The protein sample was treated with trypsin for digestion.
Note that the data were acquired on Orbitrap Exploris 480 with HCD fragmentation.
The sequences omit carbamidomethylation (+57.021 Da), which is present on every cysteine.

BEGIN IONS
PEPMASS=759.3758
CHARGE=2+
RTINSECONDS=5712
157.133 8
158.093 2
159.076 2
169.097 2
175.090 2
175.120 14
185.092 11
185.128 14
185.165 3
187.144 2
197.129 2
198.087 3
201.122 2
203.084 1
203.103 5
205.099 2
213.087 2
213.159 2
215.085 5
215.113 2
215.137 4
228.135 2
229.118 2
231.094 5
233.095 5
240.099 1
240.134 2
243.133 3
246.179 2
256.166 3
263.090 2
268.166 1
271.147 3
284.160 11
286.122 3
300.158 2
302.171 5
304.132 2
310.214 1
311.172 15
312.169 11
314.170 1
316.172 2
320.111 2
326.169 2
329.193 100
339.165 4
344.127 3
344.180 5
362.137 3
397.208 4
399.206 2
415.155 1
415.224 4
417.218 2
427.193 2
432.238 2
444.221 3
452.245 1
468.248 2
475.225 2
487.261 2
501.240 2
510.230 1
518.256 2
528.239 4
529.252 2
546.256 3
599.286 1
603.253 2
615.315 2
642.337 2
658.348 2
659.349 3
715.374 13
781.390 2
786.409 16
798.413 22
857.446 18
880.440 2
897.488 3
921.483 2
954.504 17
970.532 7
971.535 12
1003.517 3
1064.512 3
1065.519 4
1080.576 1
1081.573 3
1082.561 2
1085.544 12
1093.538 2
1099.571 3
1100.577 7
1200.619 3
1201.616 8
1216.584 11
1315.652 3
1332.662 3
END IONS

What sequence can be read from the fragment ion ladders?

A neutral mass of 1516.737 Da follows from the precursor at m/z 759.3758 with charge 2+.

y ions read from the C-terminal end; the starting point is water plus a proton (19.018):
y1 175.120: +156.102 = R
y 798.413: +623.293 = residues not identified by this step
y 897.488: +99.075 = V
y 954.504: +57.016 = G
y 1085.544: +131.040 = M
y 1216.584: +131.040 = M
y 1315.652: +99.068 = V
Intact peptide (MH+) less the final y ion: 202.09 = a mass that would fit A + M, or T + T

With a proton (1.007) as the starting point, the b ladder from the N-terminus reads:
b2 203.103: +202.096 = a mass that would fit A + M, or T + T
b3 302.171: +99.068 = V

These singly charged ions give only part of the sequence: [gap 202.096]VMMGV[gap 623.293]R.

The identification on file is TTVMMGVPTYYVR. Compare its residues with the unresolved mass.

- TT: calculated 202.095, observed 202.096
- PTYYV: calculated 623.296, observed 623.293
Whole peptide: calculated 1516.742 Da, measured 1516.737.

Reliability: near certain
Fragment matches:
158.093,y1-NH3
175.120,y1
185.092,b2-H2O
203.103,b2
284.160,b3-H2O
302.171,b3
320.111,int(MMG)
781.390,y6-NH3
798.413,y6
897.488,y7
954.504,y8
1085.544,y9
1216.584,y10
1315.652,y11
Likely also present: LAMTELAAGTLDPGR [z=2] - b2 185.128, b3 316.172, y3 329.193, b4 417.218, y4 444.221, b5 546.256, y6 658.348, y7 715.374, y8 786.409, y9 857.446, y10 970.532, y11 1099.571, y12 1200.619